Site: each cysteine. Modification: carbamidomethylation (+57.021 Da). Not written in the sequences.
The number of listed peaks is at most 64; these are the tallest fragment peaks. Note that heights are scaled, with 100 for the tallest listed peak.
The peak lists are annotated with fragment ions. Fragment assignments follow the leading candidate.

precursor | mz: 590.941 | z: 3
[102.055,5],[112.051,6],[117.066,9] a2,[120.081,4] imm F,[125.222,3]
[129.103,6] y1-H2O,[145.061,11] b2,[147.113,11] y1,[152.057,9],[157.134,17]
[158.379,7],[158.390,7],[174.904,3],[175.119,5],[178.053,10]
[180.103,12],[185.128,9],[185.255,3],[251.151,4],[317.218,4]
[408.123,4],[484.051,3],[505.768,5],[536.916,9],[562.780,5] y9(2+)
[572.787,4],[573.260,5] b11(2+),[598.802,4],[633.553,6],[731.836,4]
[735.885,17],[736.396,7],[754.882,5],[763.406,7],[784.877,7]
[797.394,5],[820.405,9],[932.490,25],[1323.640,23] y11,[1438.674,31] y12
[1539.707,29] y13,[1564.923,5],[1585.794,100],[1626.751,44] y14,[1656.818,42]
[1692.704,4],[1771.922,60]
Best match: SGSTDQAVRDQFNSMK
Estimated probability: 90%
PTMs: none; Molecular formula: C71H115N23O28S; Calculated monoisotopic mass: 1769.8003 Da; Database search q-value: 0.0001; Taxon: Escherichia coli; Precursor neutral mass: 1769.801 Da

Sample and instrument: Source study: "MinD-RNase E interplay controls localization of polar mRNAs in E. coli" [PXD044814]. The sample originates from Escherichia coli. The sample: strain: chi1488 (minicell-producing); material: minicells (cell poles); extract: anti-GFP pull-down of MS2-GFP-bound RNA, on-bead tryptic digest. The sample was digested using trypsin. Instrument for these spectra: Q Exactive Plus. Fragments with a clear isotope pattern were recalculated as singly charged ions.